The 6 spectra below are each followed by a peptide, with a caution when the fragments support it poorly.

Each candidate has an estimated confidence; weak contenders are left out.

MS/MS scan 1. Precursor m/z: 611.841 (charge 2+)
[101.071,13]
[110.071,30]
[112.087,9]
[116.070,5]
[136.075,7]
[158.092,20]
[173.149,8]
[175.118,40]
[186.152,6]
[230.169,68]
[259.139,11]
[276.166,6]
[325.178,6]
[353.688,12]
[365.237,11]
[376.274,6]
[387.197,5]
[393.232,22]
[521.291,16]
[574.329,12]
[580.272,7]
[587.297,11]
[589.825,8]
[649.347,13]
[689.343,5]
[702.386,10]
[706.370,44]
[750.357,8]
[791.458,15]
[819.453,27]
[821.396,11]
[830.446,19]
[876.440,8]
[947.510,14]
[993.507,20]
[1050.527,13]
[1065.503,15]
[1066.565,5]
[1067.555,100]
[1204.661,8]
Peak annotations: {"y1 +R": 175.118, "y2 +T": 276.166, "y5 +GIQ": 574.329, "y6 +Q": 702.386, "y7 +Q": 830.446, "b1 +[TMT6plex]-Y": 393.232, "b2 +Q": 521.291, "b3 +Q": 649.347, "b4 +G": 706.370, "b5 +I": 819.453, "b6 +Q": 947.510, "y1-17": 158.092, "y2-17": 259.139, "y3-17": 387.197, "b4-17": 689.343, "a1": 365.237, "a5": 791.458, "immonium Q": 101.071, "immonium R-17": 112.087, "immonium Y": 136.075, "whole tag": 230.169}
Call: [TMT6plex]-YQQGIQTR
Confidence: very high, 99%
Next best: nothing close
Modified residues: a TMT 6/10/11-plex tag on the N-terminus; Elemental formula: C50[13C]4H88N15[15N]O16; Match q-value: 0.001

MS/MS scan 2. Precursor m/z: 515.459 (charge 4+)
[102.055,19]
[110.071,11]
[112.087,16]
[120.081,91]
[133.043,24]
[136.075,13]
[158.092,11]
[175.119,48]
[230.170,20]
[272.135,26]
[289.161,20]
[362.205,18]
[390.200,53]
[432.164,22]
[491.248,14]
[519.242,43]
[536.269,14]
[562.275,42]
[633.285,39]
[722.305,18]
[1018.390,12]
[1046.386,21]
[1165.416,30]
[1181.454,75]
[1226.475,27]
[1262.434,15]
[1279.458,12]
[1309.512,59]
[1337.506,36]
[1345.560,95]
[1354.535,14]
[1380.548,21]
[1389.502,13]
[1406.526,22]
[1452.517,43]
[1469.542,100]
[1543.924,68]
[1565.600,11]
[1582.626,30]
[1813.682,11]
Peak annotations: no ion series assigned
Call: none found

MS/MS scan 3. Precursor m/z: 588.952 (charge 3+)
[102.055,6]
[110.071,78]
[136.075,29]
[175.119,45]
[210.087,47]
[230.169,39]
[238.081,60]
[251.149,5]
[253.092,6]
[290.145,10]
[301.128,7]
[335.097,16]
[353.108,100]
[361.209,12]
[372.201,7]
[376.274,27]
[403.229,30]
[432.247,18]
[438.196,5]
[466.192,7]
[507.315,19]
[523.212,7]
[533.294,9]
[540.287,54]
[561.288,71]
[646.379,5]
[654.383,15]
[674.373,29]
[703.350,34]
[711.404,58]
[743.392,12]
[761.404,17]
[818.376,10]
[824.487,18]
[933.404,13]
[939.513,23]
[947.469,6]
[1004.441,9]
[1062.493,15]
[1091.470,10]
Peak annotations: {"y1 +R": 175.119, "y2 +D": 290.145, "y3 +L": 403.229, "y4 +H": 540.287, "y5 +Y": 703.350, "y6 +D": 818.376, "y7 +D": 933.404, "y8 +A": 1004.441, "y9 +S": 1091.470, "b1 +[TMT6plex]-M": 361.209, "b2 +A": 432.247, "b3 +E": 561.288, "b4 +L": 674.373, "b5 +S": 761.404, "b7 +AD": 947.469, "b8 +D": 1062.493, "b5-18": 743.392, "a3": 533.294, "a4": 646.379, "int(HL)": 251.149, "int(YH)": 301.128, "immonium E": 102.055, "immonium H": 110.071, "immonium Y": 136.075, "whole tag": 230.169}
Call: [TMT6plex]-MAELSADDYHLDR
Confidence: very high, 99%
Next best: nothing close
Modified residues: a TMT 6/10/11-plex tag on the N-terminus; Elemental formula: C72[13C]4H118N19[15N]O26S; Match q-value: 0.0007

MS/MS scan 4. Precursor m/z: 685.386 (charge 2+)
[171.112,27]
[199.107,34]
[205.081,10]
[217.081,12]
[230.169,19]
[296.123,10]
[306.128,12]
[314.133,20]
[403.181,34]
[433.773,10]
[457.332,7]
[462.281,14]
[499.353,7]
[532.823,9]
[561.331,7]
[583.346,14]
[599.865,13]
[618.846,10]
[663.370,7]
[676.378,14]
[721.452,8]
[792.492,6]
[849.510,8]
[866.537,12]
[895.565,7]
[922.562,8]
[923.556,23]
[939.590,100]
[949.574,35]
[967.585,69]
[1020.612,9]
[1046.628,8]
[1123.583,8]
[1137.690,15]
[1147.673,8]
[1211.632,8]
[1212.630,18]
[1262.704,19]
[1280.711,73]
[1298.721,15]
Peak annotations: {"y2 +DA": 205.081, "y3 +T": 306.128, "y4 +P": 403.181, "b2 +[TMT6plex]-LR": 499.353, "b7": 866.537, "b7(2+)": 433.773, "b8 +T": 967.585, "b9(2+) +P": 532.823, "b10(2+) +T": 583.346, "b11 +D": 1280.711, "b5-17": 721.452, "b6-17": 792.492, "b7-17": 849.510, "b8-18": 949.574, "b9-18": 1046.628, "b10-18": 1147.673, "b11-18": 1262.704, "a8": 939.590, "precursor-18(2+)": 676.378, "int(TP-28)": 171.112, "int(TP)": 199.107, "int(TD)": 217.081, "int(PTD-18)": 296.123, "int(PTD)": 314.133, "whole tag": 230.169}
Call: [TMT6plex]-LRPAAAGTPTDA
Confidence: very high, 99%
Next best: nothing close
Modified residues: a TMT 6/10/11-plex tag on the N-terminus; Elemental formula: C56[13C]4H101N16[15N]O19; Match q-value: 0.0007

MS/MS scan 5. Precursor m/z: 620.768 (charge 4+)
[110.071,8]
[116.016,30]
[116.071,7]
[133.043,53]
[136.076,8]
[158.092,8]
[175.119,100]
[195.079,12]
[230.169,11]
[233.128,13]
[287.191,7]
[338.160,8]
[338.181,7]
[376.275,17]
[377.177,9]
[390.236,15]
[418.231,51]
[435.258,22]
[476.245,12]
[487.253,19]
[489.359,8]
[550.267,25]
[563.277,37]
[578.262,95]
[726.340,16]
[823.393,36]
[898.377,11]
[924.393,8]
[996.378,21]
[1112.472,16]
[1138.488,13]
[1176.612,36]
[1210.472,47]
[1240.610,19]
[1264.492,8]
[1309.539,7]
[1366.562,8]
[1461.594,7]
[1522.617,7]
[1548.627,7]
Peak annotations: {"y1 +R": 175.119, "y3 +SD": 377.177, "y4 +V": 476.245, "y5 +S": 563.277, "y6 +Y": 726.340, "y7 +P": 823.393, "y13": 1522.617, "b1 +[TMT6plex]-G": 287.191, "b2 +M": 418.231, "b3 +C[Carbamidomethyl]": 578.262, "b9": 1210.472, "b10 +V": 1309.539, "y1-17": 158.092, "a2": 390.236, "a3": 550.267, "immonium C(cam)": 133.043, "immonium Y": 136.076, "whole tag": 230.169}
Call: [TMT6plex]-GMC[Carbamidomethyl]PPADVDVTSC[Carbamidomethyl]PYSVSDR, carrying a potassium ion in place of a proton (+37.956 Da) at an undetermined site
Confidence: high, 90%
Next best: nothing close

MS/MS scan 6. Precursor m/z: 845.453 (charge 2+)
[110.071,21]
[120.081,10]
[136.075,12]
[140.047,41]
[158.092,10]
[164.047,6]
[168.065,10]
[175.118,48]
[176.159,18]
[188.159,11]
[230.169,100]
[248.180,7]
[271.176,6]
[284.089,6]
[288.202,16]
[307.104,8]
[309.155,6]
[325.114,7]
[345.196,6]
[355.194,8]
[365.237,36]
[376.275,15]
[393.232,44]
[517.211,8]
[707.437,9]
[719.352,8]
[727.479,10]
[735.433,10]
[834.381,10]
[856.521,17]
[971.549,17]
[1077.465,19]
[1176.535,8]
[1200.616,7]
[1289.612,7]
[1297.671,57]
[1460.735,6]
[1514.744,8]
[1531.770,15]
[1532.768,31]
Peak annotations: {"y1 +R": 175.118, "y2 +L": 288.202, "y6": 727.479, "y7 +E": 856.521, "y8 +D": 971.549, "y10 +NN[Deamidated]": 1200.616, "y11 +P": 1297.671, "b1 +[TMT6plex]-Y": 393.232, "b4 +PNN[Deamidated]": 719.352, "b5 +D": 834.381, "b7 +EN": 1077.465, "b8 +V": 1176.535, "b9 +L": 1289.612, "y1-17": 158.092, "y2-17": 271.176, "a1": 365.237, "immonium Y": 136.075, "whole tag": 230.169}
Call: [TMT6plex]-YPNN[Deamidated]DENVLLLR
Confidence: high, 90%
Next best: [TMT6plex]-YPN[Deamidated]NDENVLLLR - very low, 10%
Modified residues: a TMT 6/10/11-plex tag on the N-terminus and deamidation on N4; Elemental formula: C72[13C]4H121N18[15N]O24; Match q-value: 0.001

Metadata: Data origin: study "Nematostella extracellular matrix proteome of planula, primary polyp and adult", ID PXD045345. The origin of the sample is Nematostella vectensis. Protein cleavage by trypsin. The mass spectrometer was Q Exactive.